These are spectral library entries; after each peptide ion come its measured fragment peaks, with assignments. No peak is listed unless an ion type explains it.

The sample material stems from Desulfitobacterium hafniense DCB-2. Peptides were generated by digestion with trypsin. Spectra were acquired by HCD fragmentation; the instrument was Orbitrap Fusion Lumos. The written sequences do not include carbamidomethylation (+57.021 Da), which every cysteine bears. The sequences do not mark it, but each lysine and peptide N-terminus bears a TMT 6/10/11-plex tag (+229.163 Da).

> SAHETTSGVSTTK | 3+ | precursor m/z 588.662
- 102.0558 : 7% imm(E)
- 110.0722 : 18% imm(H)
- 171.0780 : 6% internal-TS-H2O
- 189.0887 : 4% internal-TS
- 230.1722 : 24% intact tag
- 263.1555 : 52% b3²⁺
- 317.2055 : 8% b1
- 327.6774 : 57% b4²⁺
- 360.2482 : 9% a2
- 369.1964 : 35% b5-H2O²⁺
- 376.2798 : 35% y1
- 378.2019 : 39% b5²⁺
- 388.2436 : 52% b2
- 419.7208 : 18% b6-H2O²⁺
- 428.7263 : 10% b6²⁺
- 463.2373 : 13% b7-H2O²⁺
- 472.2428 : 3% b7²⁺
- 477.3286 : 49% y2
- 491.7483 : 34% b8-H2O²⁺
- 497.3087 : 18% a3
- 500.7539 : 11% b8²⁺
- 525.3040 : 59% b3
- 578.3771 : 40% y3
- 626.3525 : 8% a4
- 647.3995 : 6% y4-H2O
- 654.3477 : 34% b4
- 665.4098 : 100% y4
- 737.3857 : 4% b5-H2O
- 755.3963 : 11% b5
- 764.4792 : 12% y5
- 821.5011 : 21% y6
- 856.4448 : 3% b6
- 908.5341 : 17% y7
- 982.4890 : 3% b8-H2O
- 1000.4994 : 7% b8
- 1009.5822 : 6% y8
Certainty: 99%

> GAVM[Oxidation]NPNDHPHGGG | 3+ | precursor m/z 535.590
- 110.0718 : 18% imm(H)
- 115.0507 : 5% y2-H2O
- 133.0614 : 5% y2
- 190.0828 : 4% y3
- 195.0884 : 5% internal-HG
- 207.1248 : 12% internal-HP-CO
- 212.1036 : 4% internal-NP
- 225.0993 : 3% internal-DH-CO
- 230.1712 : 6% intact tag
- 235.1200 : 26% internal-HP
- 253.0941 : 5% internal-DH
- 281.1314 : 3% y6²⁺
- 287.1931 : 6% b1
- 327.1310 : 8% internal-PND
- 327.1430 : 17% y4
- 330.2355 : 11% a2
- 358.2307 : 46% b2
- 424.1957 : 35% y5
- 429.3047 : 21% a3
- 444.1940 : 5% y9²⁺
- 457.2996 : 100% b3
- 464.1916 : 6% internal-PNDH
- 540.3370 : 17% b4-CH4SO
- 604.3361 : 23% b4
- 654.3804 : 16% b5-CH4SO
- 676.2825 : 4% y7
- 690.3834 : 4% a5
- 718.3790 : 11% b5
- 772.3149 : 3% y8-H2O
- 773.3040 : 3% y8-NH3
- 790.3259 : 7% y8
- 870.3566 : 3% y9-NH3
- 887.3792 : 17% y9
Certainty: 99%

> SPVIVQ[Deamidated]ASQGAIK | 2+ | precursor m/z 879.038
- 169.1345 : 13% internal-PV-CO
- 197.1295 : 20% internal-PV
- 230.1715 : 100% intact tag
- 289.2090 : 21% a1
- 310.2137 : 11% internal-PVI
- 317.2043 : 38% b1
- 376.2782 : 47% y1
- 409.2841 : 6% internal-PVIV
- 485.3329 : 24% a3
- 489.3628 : 14% y2
- 513.3270 : 27% b3
- 560.4008 : 11% y3
- 598.4172 : 13% a4
- 617.4211 : 18% y4
- 626.4115 : 31% b4
- 697.4848 : 7% a5
- 725.4798 : 14% b5
- 832.5143 : 12% y6
- 854.5245 : 18% b6
- 903.5507 : 15% y7
- 1032.5923 : 15% y8
- 1131.6647 : 16% y9
- 1140.6504 : 7% b9
- 1244.7451 : 8% y10
Certainty: 99%

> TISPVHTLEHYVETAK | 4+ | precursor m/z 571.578
- 110.0718 : 88% imm(H)
- 136.0764 : 100% imm(Y)
- 201.1245 : 4% internal-IS
- 221.1046 : 8% internal-HT-H2O
- 229.1196 : 5% internal-VE
- 230.1715 : 27% intact tag
- 239.1152 : 10% internal-HT
- 249.0997 : 4% internal-EH-H2O
- 267.1104 : 8% internal-EH
- 273.1362 : 5% internal-HY-CO
- 301.1313 : 5% internal-HY
- 331.2201 : 12% b1
- 376.2784 : 47% y1
- 380.1952 : 5% internal-LEH
- 432.7637 : 24% b6²⁺
- 444.3052 : 17% b2
- 447.3162 : 44% y2
- 448.9237 : 12% b10³⁺
- 474.2825 : 24% b7-H2O²⁺
- 481.2436 : 15% internal-HTLE
- 483.2880 : 38% b7²⁺
- 513.3273 : 22% b3-H2O
- 530.8251 : 19% b8-H2O²⁺
- 531.3371 : 55% b3
- 539.8307 : 10% b8²⁺
- 548.3645 : 61% y3
- 595.3467 : 20% b9-H2O²⁺
- 604.3521 : 82% b9²⁺
- 659.3933 : 24% y4-H2O
- 663.8764 : 11% b10-H2O²⁺
- 672.8819 : 36% b10²⁺
- 677.4079 : 79% y4
- 699.4653 : 22% a5
- 727.4601 : 69% b5
- 754.4152 : 4% b11²⁺
- 758.4661 : 4% y5-H2O
- 776.4770 : 39% y5
- 864.5201 : 9% b6
- 939.5414 : 13% y6
- 965.5682 : 4% b7
- 1078.6523 : 4% b8
- 1207.6959 : 17% b9
Certainty: 99%